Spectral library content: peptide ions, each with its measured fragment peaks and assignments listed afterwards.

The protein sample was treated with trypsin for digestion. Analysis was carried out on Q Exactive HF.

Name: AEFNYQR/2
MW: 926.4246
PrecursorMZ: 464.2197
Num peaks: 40
101.071 84 imm Q
102.055 255 imm E
110.071 375
112.087 68 imm R-NH3
116.070 77
120.080 519 imm F
129.102 670
130.086 186
136.075 249 imm Y
143.081 58
143.117 106
147.112 323
149.044 66
155.081 154
157.133 69
158.092 70 y1-NH3
167.055 92
171.112 66
173.091 461 a2
173.127 96
175.118 432 y1
197.128 62
201.086 230 b2
201.121 60
205.096 82
223.062 66
231.114 69
260.195 144
262.116 60
286.148 71 y2-NH3
303.176 90 y2
343.015 124
359.027 245
361.025 999
431.085 347
466.239 193 y3
533.312 73
563.255 82 y4-NH3
580.283 262 y4
727.350 533 y5
Confidence: secure

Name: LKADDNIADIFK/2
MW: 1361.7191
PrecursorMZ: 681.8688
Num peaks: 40
101.071 53
102.055 91
110.071 86
120.081 308 imm F
129.102 999 y1-H2O
130.065 44
130.086 112 y1-NH3
136.075 215
147.112 250 y1
149.044 58
159.091 138
167.055 53
171.112 65
173.128 94
175.118 131
183.149 49
199.179 48
201.123 64
209.611 99
215.138 53
216.098 70
221.083 44
225.042 136
228.134 100
239.094 145
242.185 74 b2
294.181 126 y2
299.061 91
407.262 56 y3
428.246 52 b4
522.284 67 y4
529.221 61
593.324 68 y5
625.326 88 y11^2
646.355 92
678.336 58
935.464 49
956.458 49 b9
1050.511 79 y9
1121.543 202 y10
Confidence: secure

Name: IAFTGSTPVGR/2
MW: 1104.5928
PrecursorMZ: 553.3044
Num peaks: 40
101.071 75
102.055 71
110.072 119
120.081 999 imm F
129.102 441
130.086 114
132.102 103
136.076 430
147.113 178
157.133 484 a2
173.128 76
175.119 206 y1
176.107 130
185.128 582 b2
191.118 83
197.128 160 internal PV
201.124 70
209.512 127
215.139 65
221.128 242 internal FT-CO
225.098 68
243.134 594
249.123 186 internal FT
265.118 522
287.176 90
293.113 442
411.234 67 y4-NH3
422.155 79
428.262 322 y4
452.236 93 y9-H2O^2
529.311 135 y5
616.342 190 y6
673.362 963 y7
774.409 784 y8
784.390 82
881.496 94
903.470 74 y9-H2O
921.478 479 y9
976.559 66
992.515 296 y10
Confidence: secure

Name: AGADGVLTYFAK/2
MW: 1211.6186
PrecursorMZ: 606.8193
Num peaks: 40
101.071 317 a2
110.071 221
120.081 922 imm F
129.066 971 b2
129.102 644 y1-H2O
130.086 205 y1-NH3
136.075 518 imm Y
147.112 397 y1
155.081 431
173.128 583
175.118 455
183.112 141
183.148 138
185.164 171
187.071 165 internal AD
199.180 166
200.103 375 b3
201.123 268 y2-NH3
218.150 365 y2
221.083 164
223.107 188
225.042 248
239.094 302
244.092 502 internal GAD
272.124 141 internal DGV
283.142 188 internal YF-CO
297.155 137
311.139 155 internal YF
315.129 256 b4
365.218 487 y3
369.173 160
528.282 377 y4
603.321 276
629.327 532 y5
709.442 178
742.411 999 y6
841.486 154 y7
898.504 469 y8
899.496 167
1013.527 463 y9
Confidence: secure

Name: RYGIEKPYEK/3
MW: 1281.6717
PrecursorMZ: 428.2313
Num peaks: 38
101.071 11
102.055 23 imm E
110.071 119
120.081 13
129.102 158 y1-H2O
130.086 48 y1-NH3
136.075 74 imm Y
147.113 52 y1
149.045 76
167.055 127
175.119 35
185.164 24
193.111 14
203.127 11
225.043 33
233.128 20
240.134 22
258.144 21 y2-H2O
261.122 18
268.639 13 y4^2
269.106 10
272.172 10
276.154 14 y2
324.983 13
341.017 135
342.997 30
359.028 999
370.743 10
377.192 27 b3
390.166 13
441.156 12
462.282 28 a4
490.276 30 b4
536.270 49 y4
591.326 24 a5
619.318 49 b5
641.414 20
747.414 15 b6
Confidence: secure